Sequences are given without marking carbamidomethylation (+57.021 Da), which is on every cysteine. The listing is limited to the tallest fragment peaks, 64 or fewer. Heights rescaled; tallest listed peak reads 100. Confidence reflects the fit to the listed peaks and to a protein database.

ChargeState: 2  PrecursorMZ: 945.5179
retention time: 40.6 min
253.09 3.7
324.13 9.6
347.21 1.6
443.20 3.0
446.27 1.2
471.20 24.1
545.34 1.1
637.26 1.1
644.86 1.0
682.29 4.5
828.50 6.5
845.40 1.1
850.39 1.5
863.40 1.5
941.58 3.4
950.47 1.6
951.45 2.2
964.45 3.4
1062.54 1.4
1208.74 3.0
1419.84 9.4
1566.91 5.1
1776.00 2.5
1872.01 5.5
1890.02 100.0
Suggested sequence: DHAFPNPAVLPSVVVTAR - 0.99
Modifications: none | Chemical formula: C86H136N24O24 | Mass error: +2.8 ppm | Cleavages seen: 10 of 17 | Species: Caulobacter vibrioides | Neutral mass: 1889.021 Da
Ions assigned: y(3) at 347.21; y(4) at 446.27; y(5) at 545.34; y(8) at 828.50; y(9) at 941.58; y(12) at 1208.74; y(14) at 1419.84; y(15) at 1566.91; b(2) at 253.09; b(3) at 324.13; b(4) at 471.20; b(6) at 682.29; b(8) at 850.39; b(10) at 1062.54; a(4) at 443.20; prec at 1890.02

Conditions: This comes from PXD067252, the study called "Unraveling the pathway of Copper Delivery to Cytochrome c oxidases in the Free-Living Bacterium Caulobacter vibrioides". The sample material stems from Caulobacter vibrioides NA1000. The sample: strain: NA1000; material: whole cells. Peptides were generated by digestion with trypsin. Spectrometer: timsTOF Pro.